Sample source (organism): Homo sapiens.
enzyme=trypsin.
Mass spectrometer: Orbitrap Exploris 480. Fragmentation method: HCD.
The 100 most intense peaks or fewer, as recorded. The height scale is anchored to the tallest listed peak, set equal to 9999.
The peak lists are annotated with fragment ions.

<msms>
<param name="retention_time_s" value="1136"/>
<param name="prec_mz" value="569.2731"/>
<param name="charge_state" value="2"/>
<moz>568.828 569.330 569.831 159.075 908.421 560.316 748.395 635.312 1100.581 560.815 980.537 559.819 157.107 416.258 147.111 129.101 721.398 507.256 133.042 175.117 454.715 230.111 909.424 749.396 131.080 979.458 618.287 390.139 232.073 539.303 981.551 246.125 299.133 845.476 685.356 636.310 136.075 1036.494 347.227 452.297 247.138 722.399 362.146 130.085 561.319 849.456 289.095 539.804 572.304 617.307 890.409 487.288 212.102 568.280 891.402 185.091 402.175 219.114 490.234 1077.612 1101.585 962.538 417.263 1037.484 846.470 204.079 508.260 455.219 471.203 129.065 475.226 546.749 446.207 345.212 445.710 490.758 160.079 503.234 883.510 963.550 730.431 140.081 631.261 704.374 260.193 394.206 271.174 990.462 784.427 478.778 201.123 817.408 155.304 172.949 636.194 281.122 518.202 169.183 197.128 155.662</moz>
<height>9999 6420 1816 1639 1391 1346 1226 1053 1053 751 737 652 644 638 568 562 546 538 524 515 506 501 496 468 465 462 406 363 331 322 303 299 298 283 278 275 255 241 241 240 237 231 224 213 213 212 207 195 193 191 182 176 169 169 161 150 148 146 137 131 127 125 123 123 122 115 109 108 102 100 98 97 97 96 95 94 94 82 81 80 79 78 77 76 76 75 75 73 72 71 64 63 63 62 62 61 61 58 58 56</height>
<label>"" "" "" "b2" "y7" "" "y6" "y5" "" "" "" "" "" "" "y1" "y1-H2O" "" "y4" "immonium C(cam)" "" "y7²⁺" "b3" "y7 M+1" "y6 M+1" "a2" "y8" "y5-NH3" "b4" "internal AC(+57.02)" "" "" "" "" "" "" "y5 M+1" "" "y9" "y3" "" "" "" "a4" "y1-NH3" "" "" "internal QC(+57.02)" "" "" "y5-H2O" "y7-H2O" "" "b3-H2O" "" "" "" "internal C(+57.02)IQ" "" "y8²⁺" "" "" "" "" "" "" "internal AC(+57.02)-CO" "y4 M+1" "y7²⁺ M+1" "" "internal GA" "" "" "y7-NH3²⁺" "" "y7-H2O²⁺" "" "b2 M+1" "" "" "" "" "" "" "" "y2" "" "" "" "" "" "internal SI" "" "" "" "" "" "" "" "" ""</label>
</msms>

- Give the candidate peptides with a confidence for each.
  TGAC(+57.02)IQC(+57.02)SIK (99%)

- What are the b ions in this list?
  b2, b3 and b4.